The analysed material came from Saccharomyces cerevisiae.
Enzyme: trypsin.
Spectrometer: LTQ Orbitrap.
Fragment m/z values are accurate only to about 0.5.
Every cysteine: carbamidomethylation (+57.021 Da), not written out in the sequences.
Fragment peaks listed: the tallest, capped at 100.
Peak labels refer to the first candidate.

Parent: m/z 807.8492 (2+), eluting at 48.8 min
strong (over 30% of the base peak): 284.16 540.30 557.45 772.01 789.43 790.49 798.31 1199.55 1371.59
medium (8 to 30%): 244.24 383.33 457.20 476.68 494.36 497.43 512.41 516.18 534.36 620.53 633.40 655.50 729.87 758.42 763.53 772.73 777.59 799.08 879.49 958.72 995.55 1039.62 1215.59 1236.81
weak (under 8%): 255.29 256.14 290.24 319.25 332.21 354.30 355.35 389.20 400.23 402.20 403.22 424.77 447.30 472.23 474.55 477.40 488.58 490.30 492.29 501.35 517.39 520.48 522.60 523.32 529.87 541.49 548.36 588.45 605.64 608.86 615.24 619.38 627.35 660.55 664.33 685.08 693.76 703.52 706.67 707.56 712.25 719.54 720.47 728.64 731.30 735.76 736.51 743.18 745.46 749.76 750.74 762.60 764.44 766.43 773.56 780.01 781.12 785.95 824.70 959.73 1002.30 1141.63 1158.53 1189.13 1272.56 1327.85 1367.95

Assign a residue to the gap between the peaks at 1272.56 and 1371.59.
A residue mass of 99.07, that of valine (V), matches the observed gap of 99.03.

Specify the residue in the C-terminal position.
Lysine [K].

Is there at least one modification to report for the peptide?
The answer is no.

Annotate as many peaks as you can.
244.24,y(2) +PK
400.23,y(4) +GV
457.20,y(5) +G
620.53,y(6) +Y
719.54,y(7) +V
879.49,y(8) +C
1039.62,y(9) +C
1199.55,y(10) +C
729.87,y(12) 2+ +MQ
758.42,y(13) 2+ +G
995.55,b(8)
1158.53,b(9) +Y
1215.59,b(10) +G
1272.56,b(11) +G
1371.59,b(12) +V
383.33,y(4)-NH3
548.36,a(5)

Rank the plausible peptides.
VGMQCCCVYGGVPK
Confidence: very high
Lower-ranked matches: none in contention

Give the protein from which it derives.
ATP-dependent RNA helicase DBP3 (DBP3, P20447), residues 209 to 222.

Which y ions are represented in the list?
y2, y4, y5, y6, y7, y8, y9, y10, y12 and y13.

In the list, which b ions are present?
b8, b9, b10, b11 and b12.

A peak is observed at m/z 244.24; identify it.
At m/z 244.24: y(2), corresponding to the last 2 residues (PK), charge 1+.